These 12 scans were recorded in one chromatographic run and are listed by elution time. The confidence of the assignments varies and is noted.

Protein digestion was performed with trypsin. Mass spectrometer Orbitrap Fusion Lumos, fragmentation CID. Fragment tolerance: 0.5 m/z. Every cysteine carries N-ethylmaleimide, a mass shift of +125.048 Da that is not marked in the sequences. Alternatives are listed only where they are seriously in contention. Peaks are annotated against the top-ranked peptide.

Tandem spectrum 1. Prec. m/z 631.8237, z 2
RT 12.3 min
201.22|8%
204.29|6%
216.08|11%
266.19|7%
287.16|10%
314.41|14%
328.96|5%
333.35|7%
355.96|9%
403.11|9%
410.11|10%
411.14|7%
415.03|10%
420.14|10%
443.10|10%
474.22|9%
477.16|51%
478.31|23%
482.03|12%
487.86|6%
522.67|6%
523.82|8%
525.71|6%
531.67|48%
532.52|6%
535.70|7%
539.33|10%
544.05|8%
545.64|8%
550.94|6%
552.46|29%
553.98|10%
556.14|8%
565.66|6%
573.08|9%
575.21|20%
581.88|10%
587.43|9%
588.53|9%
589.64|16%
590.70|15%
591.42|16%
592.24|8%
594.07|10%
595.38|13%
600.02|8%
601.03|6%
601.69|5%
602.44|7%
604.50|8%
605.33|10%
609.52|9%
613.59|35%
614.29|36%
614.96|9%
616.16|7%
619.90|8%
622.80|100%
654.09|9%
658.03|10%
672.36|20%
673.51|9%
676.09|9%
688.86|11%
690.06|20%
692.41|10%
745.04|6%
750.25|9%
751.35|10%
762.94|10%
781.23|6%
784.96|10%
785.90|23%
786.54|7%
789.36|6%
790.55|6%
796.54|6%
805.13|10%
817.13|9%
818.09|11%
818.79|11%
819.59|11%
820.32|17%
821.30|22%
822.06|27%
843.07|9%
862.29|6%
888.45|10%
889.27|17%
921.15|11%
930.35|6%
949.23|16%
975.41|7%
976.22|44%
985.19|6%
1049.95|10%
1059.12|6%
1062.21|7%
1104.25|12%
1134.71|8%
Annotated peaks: {"622.80": "prec-H2O++", "477.16": "y5", "552.46": "y12++", "672.36": "b8", "216.08": "b3", "888.45": "y9", "287.16": "b4", "420.14": "y4", "673.51": "b8 isotope", "523.82": "y11++", "975.41": "y10", "333.35": "y3", "204.29": "y2"}
Proposed sequence: SAGASAQVLGSEGK via the M+1 peak, probability 0.99
Bond coverage: 9 of 13

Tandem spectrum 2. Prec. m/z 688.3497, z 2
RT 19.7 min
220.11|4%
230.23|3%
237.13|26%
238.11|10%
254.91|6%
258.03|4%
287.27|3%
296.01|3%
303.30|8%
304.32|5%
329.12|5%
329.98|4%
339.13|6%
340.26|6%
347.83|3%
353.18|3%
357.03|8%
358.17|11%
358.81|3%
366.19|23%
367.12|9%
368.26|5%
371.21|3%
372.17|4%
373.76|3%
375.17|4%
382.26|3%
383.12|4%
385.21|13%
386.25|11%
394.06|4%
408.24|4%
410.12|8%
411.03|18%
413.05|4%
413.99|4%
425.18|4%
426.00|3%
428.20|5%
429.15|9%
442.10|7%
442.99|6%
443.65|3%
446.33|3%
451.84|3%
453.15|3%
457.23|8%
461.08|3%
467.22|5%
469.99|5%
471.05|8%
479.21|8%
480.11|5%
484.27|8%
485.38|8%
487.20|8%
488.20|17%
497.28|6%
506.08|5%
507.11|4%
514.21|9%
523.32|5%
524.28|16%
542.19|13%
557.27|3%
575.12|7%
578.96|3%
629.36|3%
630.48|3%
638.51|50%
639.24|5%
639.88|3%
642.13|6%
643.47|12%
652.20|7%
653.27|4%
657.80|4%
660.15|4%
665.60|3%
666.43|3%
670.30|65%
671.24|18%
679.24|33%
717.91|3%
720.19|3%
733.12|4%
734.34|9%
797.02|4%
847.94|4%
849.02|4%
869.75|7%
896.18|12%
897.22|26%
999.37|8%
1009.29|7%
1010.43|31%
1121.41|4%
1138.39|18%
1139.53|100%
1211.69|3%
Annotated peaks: {"638.51": "y10++", "679.24": "prec-H2O++", "237.13": "b2", "366.19": "b3", "1138.39": "y9", "488.20": "y4-H2O", "896.18": "y7", "358.17": "y6-H2O++", "479.21": "b4", "642.13": "b5", "506.08": "y4", "258.03": "y2-H2O"}
Proposed sequence: VHELYNIETEK via the M+1 peak, probability 0.98
Bond coverage: 6 of 10

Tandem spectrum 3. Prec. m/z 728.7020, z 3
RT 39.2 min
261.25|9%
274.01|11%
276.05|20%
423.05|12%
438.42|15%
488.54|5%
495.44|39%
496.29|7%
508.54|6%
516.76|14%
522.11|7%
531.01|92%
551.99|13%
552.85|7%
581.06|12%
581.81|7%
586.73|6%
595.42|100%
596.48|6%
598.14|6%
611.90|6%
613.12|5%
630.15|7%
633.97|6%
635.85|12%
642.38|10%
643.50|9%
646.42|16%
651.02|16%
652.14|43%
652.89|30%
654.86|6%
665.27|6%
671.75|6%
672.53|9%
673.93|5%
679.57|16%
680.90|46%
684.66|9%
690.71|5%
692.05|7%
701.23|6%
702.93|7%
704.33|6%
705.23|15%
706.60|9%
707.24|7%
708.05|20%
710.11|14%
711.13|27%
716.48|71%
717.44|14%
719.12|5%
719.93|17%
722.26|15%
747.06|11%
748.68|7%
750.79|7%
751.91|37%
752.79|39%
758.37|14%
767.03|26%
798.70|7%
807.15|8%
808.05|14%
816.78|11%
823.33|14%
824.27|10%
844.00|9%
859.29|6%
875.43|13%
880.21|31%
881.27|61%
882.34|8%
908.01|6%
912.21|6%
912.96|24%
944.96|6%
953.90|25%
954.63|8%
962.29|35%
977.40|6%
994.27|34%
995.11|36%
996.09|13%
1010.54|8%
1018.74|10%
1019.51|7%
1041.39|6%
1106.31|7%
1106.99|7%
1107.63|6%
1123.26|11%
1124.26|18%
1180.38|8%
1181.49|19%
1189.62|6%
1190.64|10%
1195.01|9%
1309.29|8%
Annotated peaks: {"595.42": "b10++", "531.01": "b9++", "716.48": "b13++", "881.27": "b16++", "680.90": "b12++", "652.14": "b11++", "495.44": "b8++", "751.91": "y6", "962.29": "y17++", "994.27": "y9", "880.21": "y8", "767.03": "b14++", "276.05": "y2", "651.02": "y5", "722.26": "prec-H2O+++", "823.33": "y7", "875.43": "b7", "551.99": "y4", "423.05": "y3", "747.06": "b6", "1123.26": "y10", "816.78": "b15++", "1018.74": "b18++", "824.27": "y7 isotope", "844.00": "y15++", "1189.62": "b10", "912.21": "y16++", "654.86": "y12++"}
Proposed sequence: LFVHHIQNAENGATVEFEK via the M+1 peak, probability 0.99
Bond coverage: 16 of 18

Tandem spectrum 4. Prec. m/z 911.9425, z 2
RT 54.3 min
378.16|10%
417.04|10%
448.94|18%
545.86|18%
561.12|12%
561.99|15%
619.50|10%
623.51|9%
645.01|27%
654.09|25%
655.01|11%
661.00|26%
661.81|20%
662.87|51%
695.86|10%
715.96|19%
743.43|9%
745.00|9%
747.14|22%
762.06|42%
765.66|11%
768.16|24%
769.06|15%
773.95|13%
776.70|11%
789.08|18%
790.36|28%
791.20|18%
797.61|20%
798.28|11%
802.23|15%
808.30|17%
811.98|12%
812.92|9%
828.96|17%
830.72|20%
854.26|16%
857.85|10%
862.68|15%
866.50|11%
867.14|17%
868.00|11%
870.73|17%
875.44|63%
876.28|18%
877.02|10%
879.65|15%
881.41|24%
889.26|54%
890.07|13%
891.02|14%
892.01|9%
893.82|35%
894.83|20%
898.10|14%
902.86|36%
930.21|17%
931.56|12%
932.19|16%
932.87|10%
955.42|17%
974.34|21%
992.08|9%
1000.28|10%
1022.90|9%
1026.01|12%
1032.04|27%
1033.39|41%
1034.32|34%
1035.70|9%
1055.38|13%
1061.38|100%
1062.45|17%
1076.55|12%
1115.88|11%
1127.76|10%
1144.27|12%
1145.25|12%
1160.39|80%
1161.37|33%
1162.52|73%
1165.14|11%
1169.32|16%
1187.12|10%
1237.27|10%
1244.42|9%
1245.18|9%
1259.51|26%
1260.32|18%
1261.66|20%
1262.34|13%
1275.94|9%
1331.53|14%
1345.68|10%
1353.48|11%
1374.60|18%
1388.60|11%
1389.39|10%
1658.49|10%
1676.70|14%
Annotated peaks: {"1033.39": "y9", "1034.32": "y9 isotope", "1161.37": "y10", "654.09": "y6", "715.96": "y13++", "932.19": "y8", "561.99": "b5", "1331.53": "y12", "655.01": "y6 isotope", "1388.60": "b12", "417.04": "y4-NH3"}
Proposed sequence: IDYVAVQTYN(+0.98)GYTGEK via the M+1 peak, probability 0.35; IDYVAVQTYNGYTGEK via the M+2 peak, probability 0.10
Either deamidation, or the instrument picked a heavier isotope.

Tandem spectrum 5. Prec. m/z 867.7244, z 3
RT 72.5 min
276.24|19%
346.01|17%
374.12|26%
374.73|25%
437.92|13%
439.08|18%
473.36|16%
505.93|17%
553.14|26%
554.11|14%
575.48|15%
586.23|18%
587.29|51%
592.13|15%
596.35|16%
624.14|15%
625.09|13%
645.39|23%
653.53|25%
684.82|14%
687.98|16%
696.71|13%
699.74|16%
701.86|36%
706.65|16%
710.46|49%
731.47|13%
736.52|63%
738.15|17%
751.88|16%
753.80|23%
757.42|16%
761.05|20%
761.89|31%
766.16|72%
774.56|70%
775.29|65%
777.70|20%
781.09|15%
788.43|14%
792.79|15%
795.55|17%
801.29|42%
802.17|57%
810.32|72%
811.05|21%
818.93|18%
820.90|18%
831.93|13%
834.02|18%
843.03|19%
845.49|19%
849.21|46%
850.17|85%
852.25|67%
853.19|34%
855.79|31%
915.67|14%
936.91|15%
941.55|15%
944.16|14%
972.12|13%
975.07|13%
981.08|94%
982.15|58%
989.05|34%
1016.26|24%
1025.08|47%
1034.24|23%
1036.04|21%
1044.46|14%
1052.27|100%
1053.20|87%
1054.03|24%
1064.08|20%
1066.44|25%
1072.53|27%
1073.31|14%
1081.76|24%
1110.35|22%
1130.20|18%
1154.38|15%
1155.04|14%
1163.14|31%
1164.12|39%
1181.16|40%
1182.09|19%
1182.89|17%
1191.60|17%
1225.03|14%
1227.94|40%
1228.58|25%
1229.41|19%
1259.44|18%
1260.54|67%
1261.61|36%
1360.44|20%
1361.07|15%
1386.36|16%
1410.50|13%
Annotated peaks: {"1052.27": "y8", "981.08": "y7", "810.32": "b15++", "774.56": "b14++", "852.25": "y6", "982.15": "y7 isotope", "587.29": "b11-H2O++", "710.46": "b13++", "1181.16": "y9", "1227.94": "b21++", "853.19": "y6 isotope", "989.05": "b17++", "1163.14": "b20++", "553.14": "y4", "653.53": "b12++", "1182.09": "y9 isotope", "439.08": "y3", "596.35": "b11++", "624.14": "y5"}
Proposed sequence: ENVHILNGNAEDLEAECANYEK via the M+1 peak, probability 0.99
Bond coverage: 11 of 21

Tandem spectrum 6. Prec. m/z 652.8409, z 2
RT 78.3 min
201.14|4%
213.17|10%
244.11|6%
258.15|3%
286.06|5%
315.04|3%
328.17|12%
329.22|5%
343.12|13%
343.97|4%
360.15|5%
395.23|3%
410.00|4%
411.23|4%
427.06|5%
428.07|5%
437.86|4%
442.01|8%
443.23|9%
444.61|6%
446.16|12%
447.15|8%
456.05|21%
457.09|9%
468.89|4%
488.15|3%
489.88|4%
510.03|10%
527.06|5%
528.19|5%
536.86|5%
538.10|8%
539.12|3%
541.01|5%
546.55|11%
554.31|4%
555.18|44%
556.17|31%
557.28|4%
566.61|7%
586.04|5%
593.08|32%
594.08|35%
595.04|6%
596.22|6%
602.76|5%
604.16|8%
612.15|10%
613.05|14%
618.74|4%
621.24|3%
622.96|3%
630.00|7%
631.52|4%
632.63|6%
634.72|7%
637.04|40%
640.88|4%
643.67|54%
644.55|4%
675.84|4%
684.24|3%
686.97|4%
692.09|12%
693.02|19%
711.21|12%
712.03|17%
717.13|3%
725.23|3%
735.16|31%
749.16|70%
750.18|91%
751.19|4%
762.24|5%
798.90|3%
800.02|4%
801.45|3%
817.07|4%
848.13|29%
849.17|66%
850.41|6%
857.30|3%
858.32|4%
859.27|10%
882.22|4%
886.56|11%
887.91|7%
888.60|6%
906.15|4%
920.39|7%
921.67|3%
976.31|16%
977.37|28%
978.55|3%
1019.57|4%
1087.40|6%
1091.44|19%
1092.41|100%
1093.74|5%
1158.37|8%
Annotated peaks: {"749.16": "y6", "555.18": "b6", "594.08": "b7-H2O or y11-H2O++", "593.08": "y4", "848.13": "y7", "456.05": "b5", "1091.44": "y10", "976.31": "y9", "328.17": "b3", "446.16": "y3", "711.21": "b8", "692.09": "y5", "546.55": "y10++", "213.17": "b2", "612.15": "b7", "457.09": "b5 isotope", "858.32": "b9"}
Proposed sequence: VLDGAVGVFCAK via the M+1 peak, probability 0.99
Bond coverage: 7 of 11

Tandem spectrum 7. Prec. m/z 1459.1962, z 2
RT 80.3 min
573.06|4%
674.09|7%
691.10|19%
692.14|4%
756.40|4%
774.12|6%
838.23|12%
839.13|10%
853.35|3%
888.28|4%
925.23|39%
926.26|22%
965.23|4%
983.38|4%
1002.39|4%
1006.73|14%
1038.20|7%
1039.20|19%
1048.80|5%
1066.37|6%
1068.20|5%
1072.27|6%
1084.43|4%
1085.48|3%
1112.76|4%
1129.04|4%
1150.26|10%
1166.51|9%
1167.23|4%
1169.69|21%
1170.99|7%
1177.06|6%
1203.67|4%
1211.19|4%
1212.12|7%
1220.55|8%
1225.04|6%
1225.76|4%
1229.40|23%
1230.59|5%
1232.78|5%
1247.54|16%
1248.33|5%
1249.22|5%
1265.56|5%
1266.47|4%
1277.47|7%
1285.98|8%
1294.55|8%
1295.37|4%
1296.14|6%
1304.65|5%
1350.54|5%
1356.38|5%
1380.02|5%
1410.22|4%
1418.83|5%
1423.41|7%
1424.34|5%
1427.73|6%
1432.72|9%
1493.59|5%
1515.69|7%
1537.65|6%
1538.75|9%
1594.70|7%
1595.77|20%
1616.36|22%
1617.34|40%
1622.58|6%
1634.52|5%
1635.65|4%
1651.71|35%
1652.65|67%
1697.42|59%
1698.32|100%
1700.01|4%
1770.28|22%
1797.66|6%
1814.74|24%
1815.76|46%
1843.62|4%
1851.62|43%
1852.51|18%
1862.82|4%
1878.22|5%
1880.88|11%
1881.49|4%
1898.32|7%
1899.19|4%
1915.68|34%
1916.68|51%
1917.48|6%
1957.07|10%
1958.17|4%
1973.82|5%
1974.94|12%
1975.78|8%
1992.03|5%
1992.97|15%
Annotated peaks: {"1652.65": "y15", "1916.68": "y17", "1815.76": "y16", "925.23": "y8", "1229.40": "y22++", "926.26": "y8 isotope", "1595.77": "y14", "691.10": "y6", "1247.54": "b12-H2O", "1992.97": "b19", "838.23": "y7", "1974.94": "b19-H2O", "1166.51": "y10", "1538.75": "y13", "1220.55": "y22-H2O++", "1285.98": "y23++", "1294.55": "a13", "674.09": "y6-NH3", "1594.70": "a16", "1038.20": "y9", "1917.48": "y17 isotope", "1797.66": "y16-H2O", "1622.58": "b16", "1634.52": "y15-H2O", "1265.56": "b12", "1493.59": "b15", "1304.65": "b13-H2O", "1084.43": "b11-H2O", "692.14": "y6 isotope", "983.38": "b10-H2O", "573.06": "y5-NH3", "1266.47": "b12 isotope", "1862.82": "b18-NH3", "756.40": "b8-H2O", "888.28": "b9"}
Proposed sequence: GTTSISQVNLTYGGNEQ(+0.98)QLSFTQDEAK, probability 0.35; GTTSISQVNLTYGGNEQQLSFTQDEAK via the M+1 peak, probability 0.35; GTTSISQVNLTYGGN(+0.98)EQQLSFTQDEAK, probability 0.10; GTTSISQVNLTYGGNEQQ(+0.98)LSFTQDEAK, probability 0.10
Either deamidation, or the instrument picked a heavier isotope.

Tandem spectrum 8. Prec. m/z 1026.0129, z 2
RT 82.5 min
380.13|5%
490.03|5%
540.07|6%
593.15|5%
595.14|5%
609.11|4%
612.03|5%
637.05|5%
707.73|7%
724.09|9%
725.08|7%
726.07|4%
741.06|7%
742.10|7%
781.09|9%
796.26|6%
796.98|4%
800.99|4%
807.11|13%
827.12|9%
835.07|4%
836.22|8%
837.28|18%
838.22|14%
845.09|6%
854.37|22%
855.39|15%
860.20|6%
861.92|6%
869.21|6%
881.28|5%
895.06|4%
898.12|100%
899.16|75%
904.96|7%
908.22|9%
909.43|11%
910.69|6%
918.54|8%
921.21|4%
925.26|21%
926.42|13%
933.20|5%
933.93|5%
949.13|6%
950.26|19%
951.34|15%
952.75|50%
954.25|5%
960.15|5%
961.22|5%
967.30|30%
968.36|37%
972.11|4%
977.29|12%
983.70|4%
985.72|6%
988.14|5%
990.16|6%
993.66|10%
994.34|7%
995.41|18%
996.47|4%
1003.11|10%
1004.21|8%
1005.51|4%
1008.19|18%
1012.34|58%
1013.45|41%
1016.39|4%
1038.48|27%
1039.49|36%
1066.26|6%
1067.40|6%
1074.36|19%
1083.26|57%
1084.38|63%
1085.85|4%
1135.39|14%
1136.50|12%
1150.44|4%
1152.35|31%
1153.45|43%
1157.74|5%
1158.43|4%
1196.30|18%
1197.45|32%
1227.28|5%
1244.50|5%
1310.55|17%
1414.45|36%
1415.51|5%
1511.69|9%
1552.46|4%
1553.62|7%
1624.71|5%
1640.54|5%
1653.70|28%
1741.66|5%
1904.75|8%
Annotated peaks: {"898.12": "y7", "1084.38": "y9", "1153.45": "b11", "1197.45": "y10", "1038.48": "b10", "854.37": "b8", "837.28": "b8-NH3", "995.41": "y8-H2O", "1310.55": "y11", "855.39": "b8 isotope", "1135.39": "b11-H2O", "1511.69": "b14", "1904.75": "b17", "1553.62": "y13", "540.07": "y4", "1624.71": "y14", "881.28": "y7-NH3", "1741.66": "b16", "933.93": "y16++", "595.14": "b6-NH3", "996.47": "y8-H2O isotope"}
Proposed sequence: AIEIANELLAN(+0.98)PNM(+15.99)ETYK, probability 0.80

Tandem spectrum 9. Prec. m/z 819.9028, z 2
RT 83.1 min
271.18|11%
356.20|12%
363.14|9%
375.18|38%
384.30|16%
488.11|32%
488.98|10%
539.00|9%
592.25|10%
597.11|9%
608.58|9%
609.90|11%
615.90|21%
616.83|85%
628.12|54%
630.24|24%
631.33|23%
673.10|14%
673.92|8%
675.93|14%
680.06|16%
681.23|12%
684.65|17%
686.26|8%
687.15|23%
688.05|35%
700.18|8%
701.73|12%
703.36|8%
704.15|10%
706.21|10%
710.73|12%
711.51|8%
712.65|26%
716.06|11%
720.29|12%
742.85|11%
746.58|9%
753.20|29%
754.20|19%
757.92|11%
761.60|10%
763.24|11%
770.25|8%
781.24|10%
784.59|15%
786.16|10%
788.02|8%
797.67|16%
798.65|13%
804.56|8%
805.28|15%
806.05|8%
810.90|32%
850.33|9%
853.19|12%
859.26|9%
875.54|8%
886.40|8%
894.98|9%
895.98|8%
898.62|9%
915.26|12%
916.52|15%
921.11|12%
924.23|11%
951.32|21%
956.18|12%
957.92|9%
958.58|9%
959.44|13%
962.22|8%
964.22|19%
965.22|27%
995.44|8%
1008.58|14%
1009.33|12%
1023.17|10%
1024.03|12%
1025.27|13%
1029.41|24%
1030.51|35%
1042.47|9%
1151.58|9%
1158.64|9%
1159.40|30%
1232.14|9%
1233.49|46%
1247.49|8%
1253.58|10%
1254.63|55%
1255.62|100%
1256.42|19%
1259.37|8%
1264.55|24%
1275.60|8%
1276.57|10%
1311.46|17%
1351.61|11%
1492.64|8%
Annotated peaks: {"375.18": "y3", "488.11": "y4", "1029.41": "y9", "687.15": "y6", "951.32": "b8", "915.26": "y8", "488.98": "y4 isotope", "706.21": "b6-NH3", "1158.64": "y10"}
Proposed sequence: SMNFENVEAQISLR via the M+1 peak, probability 0.75; SMN(+0.98)FENVEAQISLR, probability 0.15; SMNFEN(+0.98)VEAQISLR, probability 0.05; SMNFENVEAQ(+0.98)ISLR, probability 0.05
Either deamidation, or the instrument picked a heavier isotope.

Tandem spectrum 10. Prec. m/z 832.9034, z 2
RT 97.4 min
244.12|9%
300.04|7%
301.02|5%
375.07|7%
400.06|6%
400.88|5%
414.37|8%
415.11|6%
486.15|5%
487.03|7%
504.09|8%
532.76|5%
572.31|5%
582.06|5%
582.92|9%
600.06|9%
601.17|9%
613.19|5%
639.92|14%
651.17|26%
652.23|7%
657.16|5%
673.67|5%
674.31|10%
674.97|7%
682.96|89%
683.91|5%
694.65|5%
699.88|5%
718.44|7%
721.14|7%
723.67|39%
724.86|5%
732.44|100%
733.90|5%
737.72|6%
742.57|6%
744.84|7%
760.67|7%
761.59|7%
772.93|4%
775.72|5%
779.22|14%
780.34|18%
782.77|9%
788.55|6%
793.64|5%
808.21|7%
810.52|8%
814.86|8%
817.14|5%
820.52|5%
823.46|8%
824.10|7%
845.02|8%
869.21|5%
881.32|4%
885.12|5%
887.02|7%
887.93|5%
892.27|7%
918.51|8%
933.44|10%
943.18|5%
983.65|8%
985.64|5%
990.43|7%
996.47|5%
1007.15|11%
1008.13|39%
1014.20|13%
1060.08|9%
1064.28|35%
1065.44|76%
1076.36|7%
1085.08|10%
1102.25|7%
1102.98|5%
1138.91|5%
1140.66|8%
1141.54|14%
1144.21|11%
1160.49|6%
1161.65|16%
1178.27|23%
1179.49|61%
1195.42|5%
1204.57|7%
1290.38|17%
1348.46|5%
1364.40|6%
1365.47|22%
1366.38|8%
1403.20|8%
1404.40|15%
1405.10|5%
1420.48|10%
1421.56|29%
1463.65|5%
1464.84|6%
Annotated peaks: {"732.44": "y13++", "682.96": "y12++", "1064.28": "y10", "651.17": "y5", "1178.27": "y11", "779.22": "y7", "1420.48": "b13", "244.12": "y2", "600.06": "b5", "504.09": "y4", "375.07": "y3", "487.03": "y4-NH3", "652.23": "y5 isotope", "892.27": "y8-H2O", "300.04": "b3", "1364.40": "y12", "1464.84": "y13 isotope", "486.15": "b4", "1463.65": "y13", "582.06": "b5-H2O", "657.16": "b6"}
Proposed sequence: TVVWNGPMGAFEMPK via the M+1 peak, probability 0.65; TVVWN(+0.98)GPMGAFEMPK, probability 0.30
Either deamidation, or the instrument picked a heavier isotope.

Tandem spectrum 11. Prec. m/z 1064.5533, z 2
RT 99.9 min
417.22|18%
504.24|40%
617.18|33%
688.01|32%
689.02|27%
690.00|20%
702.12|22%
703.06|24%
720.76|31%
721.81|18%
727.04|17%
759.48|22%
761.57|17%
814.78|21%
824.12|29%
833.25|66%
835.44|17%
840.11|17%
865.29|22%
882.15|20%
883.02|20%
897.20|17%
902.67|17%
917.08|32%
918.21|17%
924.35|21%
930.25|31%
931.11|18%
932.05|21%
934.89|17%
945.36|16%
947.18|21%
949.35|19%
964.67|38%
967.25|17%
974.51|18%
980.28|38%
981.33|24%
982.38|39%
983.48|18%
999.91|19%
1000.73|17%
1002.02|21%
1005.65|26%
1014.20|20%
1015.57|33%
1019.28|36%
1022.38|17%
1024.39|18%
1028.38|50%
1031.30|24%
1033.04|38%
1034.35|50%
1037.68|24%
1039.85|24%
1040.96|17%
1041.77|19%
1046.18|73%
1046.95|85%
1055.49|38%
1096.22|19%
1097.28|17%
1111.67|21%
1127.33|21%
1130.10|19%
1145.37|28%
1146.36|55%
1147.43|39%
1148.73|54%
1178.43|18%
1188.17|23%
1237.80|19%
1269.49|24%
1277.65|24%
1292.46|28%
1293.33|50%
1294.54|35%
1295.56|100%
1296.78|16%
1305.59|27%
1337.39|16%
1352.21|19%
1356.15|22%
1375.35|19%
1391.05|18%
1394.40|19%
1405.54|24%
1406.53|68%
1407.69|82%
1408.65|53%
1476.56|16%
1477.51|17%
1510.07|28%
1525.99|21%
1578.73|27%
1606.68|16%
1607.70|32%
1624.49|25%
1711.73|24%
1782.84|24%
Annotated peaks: {"833.25": "b8", "504.24": "y5", "980.28": "b9", "617.18": "y6", "688.01": "y7", "930.25": "y10", "1292.46": "y13", "1145.37": "y12", "1405.54": "y14", "1031.30": "y11", "981.33": "b9 isotope", "702.12": "b7-H2O", "1178.43": "b11-NH3", "417.22": "y4", "931.11": "y10 isotope"}
Proposed sequence: VTFDSGILFNTGNAALSAQAK via the M+3 peak, probability 0.75

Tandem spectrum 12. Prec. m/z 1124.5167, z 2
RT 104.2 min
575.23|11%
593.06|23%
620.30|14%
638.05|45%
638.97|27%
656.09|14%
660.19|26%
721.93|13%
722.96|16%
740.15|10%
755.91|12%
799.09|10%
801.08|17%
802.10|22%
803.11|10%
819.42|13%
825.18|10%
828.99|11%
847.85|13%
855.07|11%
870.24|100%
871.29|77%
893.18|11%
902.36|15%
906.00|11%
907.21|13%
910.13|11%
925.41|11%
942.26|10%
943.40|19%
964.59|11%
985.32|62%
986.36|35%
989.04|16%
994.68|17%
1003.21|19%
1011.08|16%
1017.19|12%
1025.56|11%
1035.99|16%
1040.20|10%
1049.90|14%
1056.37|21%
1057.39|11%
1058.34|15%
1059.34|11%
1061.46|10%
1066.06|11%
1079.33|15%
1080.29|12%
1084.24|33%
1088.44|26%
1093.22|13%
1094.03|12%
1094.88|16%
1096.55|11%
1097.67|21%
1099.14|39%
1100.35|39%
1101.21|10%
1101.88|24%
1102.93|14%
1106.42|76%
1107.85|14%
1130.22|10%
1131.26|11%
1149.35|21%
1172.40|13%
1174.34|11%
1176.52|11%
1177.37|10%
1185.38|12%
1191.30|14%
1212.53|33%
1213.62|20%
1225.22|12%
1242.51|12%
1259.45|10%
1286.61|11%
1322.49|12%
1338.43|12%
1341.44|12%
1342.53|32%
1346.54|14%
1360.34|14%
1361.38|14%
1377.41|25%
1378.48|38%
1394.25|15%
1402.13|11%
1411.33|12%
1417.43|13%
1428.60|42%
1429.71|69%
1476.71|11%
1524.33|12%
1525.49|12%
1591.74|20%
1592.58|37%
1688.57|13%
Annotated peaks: {"870.24": "y7", "985.32": "y8", "638.05": "b5-H2O", "1428.60": "y12", "986.36": "y8 isotope", "1212.53": "y10", "660.19": "y5", "1377.41": "b11", "802.10": "b6-NH3", "1213.62": "y10 isotope", "1591.74": "y13", "656.09": "b5", "1017.19": "b8-H2O", "1341.44": "y11", "803.11": "b6-NH3 isotope"}
Proposed sequence: ELCNAYSELNDPIDQLER via the M+1 peak, probability 0.98
Bond coverage: 7 of 17